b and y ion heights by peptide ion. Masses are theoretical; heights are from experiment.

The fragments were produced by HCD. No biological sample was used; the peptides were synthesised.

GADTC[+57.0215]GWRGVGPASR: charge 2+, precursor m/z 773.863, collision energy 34
129.0659  12 b2 / 175.1190  37 y1 / 244.0928  11 b3 / 262.1510  4 y2
345.1405  8 b4 / 430.2408  10 y4 / 487.2623  24 y5 / 521.7807  6 y10²⁺
586.3307  4 y6 / 601.7960  8 y11²⁺ / 643.3522  39 y7 / 652.3198  100 y12²⁺
709.8333  6 y13²⁺ / 904.3730  8 b8 / 1060.4629  8 b10 / 1117.4844  10 b11

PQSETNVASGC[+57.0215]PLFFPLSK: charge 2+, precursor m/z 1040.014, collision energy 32
147.1128  5 y1 / 226.1186  42 b2 / 234.1448  25 y2 / 313.1506  15 b3
347.2289  3 y3 / 442.1932  20 b4 / 444.2816  100 y4 / 543.2409  6 b5
591.3501  35 y5 / 657.2839  14 b6 / 738.4185  16 y6 / 756.3522  27 b7
827.3893  7 b8 / 914.4214  3 b9 / 948.5553  30 y8 / 1108.5859  7 y9
1131.4735  8 b11 / 1165.6074  16 y10 / 1252.6394  29 y11 / 1323.6765  48 y12
1341.6104  5 b13 / 1422.7450  9 y13 / 1536.7880  7 y14 / 1635.7472  4 b15
1637.8356  7 y15 / 1766.8782  5 y16 / 1853.9102  7 y17

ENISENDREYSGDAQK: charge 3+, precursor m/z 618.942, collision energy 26
147.1128  2 y1 / 244.0928  11 b2 / 346.2085  3 y3 / 357.1768  2 b3
518.2569  3 y5 / 527.2516  2 y9²⁺ / 584.7651  4 y10²⁺ / 605.2889  6 y6
641.7866  19 y11²⁺ / 697.7946  4 b12²⁺ / 706.3079  24 y12²⁺ / 749.8239  100 y13²⁺
768.3522  2 y7 / 806.3659  26 y14²⁺ / 863.3874  3 y15²⁺

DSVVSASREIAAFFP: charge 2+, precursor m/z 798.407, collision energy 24
116.0706  38 y1 / 263.1390  72 y2 / 302.1347  5 b3 / 401.2031  5 b4
410.2074  4 y3 / 466.2276  2 b9²⁺ / 481.2445  2 y4 / 488.2351  2 b5
522.7697  13 b10²⁺ / 552.2817  2 y5 / 558.2882  58 b11²⁺ / 559.2722  1 b6
593.8068  100 b12²⁺ / 667.3409  39 b13²⁺ / 740.8752  11 b14²⁺ / 802.4053  2 b8
931.4479  5 b9 / 1037.5415  2 y9 / 1044.5320  15 b10 / 1108.5786  2 y10
1115.5691  16 b11 / 1186.6062  52 b12 / 1195.6106  4 y11 / 1294.6790  1 y12
1333.6747  52 b13 / 1480.7430  11 b14

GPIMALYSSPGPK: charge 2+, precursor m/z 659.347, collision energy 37
147.1128  2 y1 / 155.0815  63 b2 / 244.1656  19 y2 / 268.1656  26 b3
301.1870  12 y3 / 398.2398  100 y4 / 470.2432  3 b5 / 485.2718  18 y5
572.3038  20 y6 / 735.3672  27 y7 / 848.4512  23 y8 / 919.4883  28 y9
1050.5288  23 y10 / 1163.6129  5 y11

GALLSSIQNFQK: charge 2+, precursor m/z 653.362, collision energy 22
147.1128  11 y1 / 242.1499  70 b3 / 275.1714  6 y2 / 355.2340  30 b4
422.2398  6 y3 / 442.2660  17 b5 / 476.2484  2 y8²⁺ / 529.2980  7 b6
532.7904  18 y9²⁺ / 536.2827  19 y4 / 589.3324  15 y10²⁺ / 642.3821  5 b7
664.3413  27 y5 / 770.4407  4 b8 / 777.4254  18 y6 / 864.4574  38 y7
884.4836  2 b9 / 951.4894  100 y8 / 1031.5520  3 b10 / 1064.5735  21 y9
1159.6106  4 b11 / 1177.6576  1 y10

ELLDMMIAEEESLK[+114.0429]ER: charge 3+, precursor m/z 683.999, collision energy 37
175.1190  22 y1 / 243.1339  27 b2 / 304.1616  20 y2 / 356.2180  3 b3
471.2449  4 b4 / 546.2994  41 y3 / 659.3835  23 y4 / 733.3259  8 b6
746.4155  65 y5 / 875.4581  55 y6 / 1004.5007  57 y7 / 1133.5433  51 y8
1204.5804  100 y9 / 1317.6644  26 y10 / 1448.7050  6 y11

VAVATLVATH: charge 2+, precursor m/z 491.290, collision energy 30
156.0768  24 y1 / 171.1128  100 b2 / 257.1244  31 y2 / 270.1812  33 b3
321.1845  2 y6²⁺ / 328.1616  27 y3 / 341.2183  9 b4 / 406.2372  2 y8²⁺
427.2299  32 y4 / 442.2660  3 b5 / 540.3140  26 y5 / 555.3501  5 b6
641.3617  48 y6 / 712.3988  70 y7 / 811.4672  39 y8 / 882.5043  18 y9

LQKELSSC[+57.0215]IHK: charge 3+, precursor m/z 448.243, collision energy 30
147.1128  37 y1 / 242.1499  48 b2 / 250.1474  2 b4²⁺ / 279.1469  9 y4²⁺
284.1717  72 y2 / 306.6894  3 b5²⁺ / 322.6629  20 y5²⁺ / 350.2054  2 b6²⁺
366.1789  21 y6²⁺ / 370.2449  5 b3 / 397.2558  22 y3 / 422.7209  6 y7²⁺
487.2422  13 y8²⁺ / 499.2875  26 b4 / 551.2897  100 y9²⁺ / 557.2864  38 y4
598.8082  5 b10²⁺ / 612.3715  7 b5 / 615.3190  22 y10²⁺ / 644.3185  69 y5
699.4036  2 b6 / 731.3505  72 y6 / 786.4356  1 b7 / 844.4346  36 y7
946.4662  2 b8 / 973.4772  39 y8

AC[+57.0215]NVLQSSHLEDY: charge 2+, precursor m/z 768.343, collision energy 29
182.0812  14 y1 / 232.0750  70 b2 / 297.1081  23 y2 / 346.1180  52 b3
445.1864  62 b4 / 558.2704  12 b5 / 676.2937  14 y5 / 677.8065  3 b12²⁺
686.3290  5 b6 / 763.3257  14 y6 / 850.3577  48 y7 / 978.4163  37 y8
1091.5004  100 y9 / 1110.5360  9 b10 / 1190.5688  21 y10 / 1239.5786  28 b11
1304.6117  45 y11

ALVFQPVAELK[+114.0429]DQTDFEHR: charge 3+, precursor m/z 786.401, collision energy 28
175.1190  4 y1 / 185.1284  24 b2 / 284.1969  18 b3 / 312.1779  5 y2
431.2653  3 b4 / 441.2205  2 y3 / 559.3239  3 b5 / 588.2889  6 y4
645.2971  2 y9²⁺ / 701.8391  2 y10²⁺ / 703.3158  3 y5 / 766.3604  4 y11²⁺
777.4197  2 b13²⁺ / 801.8790  9 y12²⁺ / 804.3635  4 y6 / 851.4132  3 y13²⁺
899.9396  100 y14²⁺ / 932.4221  6 y7 / 963.9689  7 y15²⁺ / 1037.5031  22 y16²⁺
1047.4490  7 y8 / 1087.0372  9 y17²⁺ / 1289.5869  5 y9 / 1402.6710  4 y10
1531.7135  2 y11 / 1602.7507  2 y12 / 1798.8718  2 y14

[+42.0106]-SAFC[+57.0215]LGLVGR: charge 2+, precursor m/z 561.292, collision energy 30
175.1190  8 y1 / 201.0870  5 b2 / 232.1404  33 y2 / 331.2088  22 y3
348.1554  32 b3 / 387.7182  10 y7²⁺ / 444.2929  12 y4 / 461.2524  9 y8²⁺
501.3144  100 y5 / 508.1860  11 b4 / 614.3984  68 y6 / 621.2701  3 b5
678.2916  12 b6 / 774.4291  78 y7 / 791.3756  2 b7 / 921.4975  15 y8
992.5346  2 y9

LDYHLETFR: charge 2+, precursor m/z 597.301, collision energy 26
175.1190  4 y1 / 229.1183  6 b2 / 322.1874  2 y2 / 392.1816  2 b3
401.7140  41 y6²⁺ / 423.2350  8 y3 / 483.2456  100 y7²⁺ / 529.2405  14 b4
540.7591  29 y8²⁺ / 552.2776  27 y4 / 642.3246  9 b5 / 665.3617  45 y5
771.3672  4 b6 / 802.4206  18 y6 / 872.4149  1 b7 / 965.4839  7 y7
1080.5109  2 y8

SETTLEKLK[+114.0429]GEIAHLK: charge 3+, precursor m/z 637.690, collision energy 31
147.1128  11 y1 / 217.0819  53 b2 / 260.1969  7 y2 / 318.1296  7 b3
384.2242  4 y7²⁺ / 397.2558  6 y3 / 468.2929  5 y4 / 505.2931  9 y8²⁺
561.8351  8 y9²⁺ / 581.3770  5 y5 / 625.8826  17 y10²⁺ / 690.4039  30 y11²⁺
710.4196  4 y6 / 746.9459  44 y12²⁺ / 767.4410  28 y7 / 797.4698  50 y13²⁺
847.9936  100 y14²⁺ / 912.5149  5 y15²⁺ / 1009.5789  11 y8 / 1122.6630  7 y9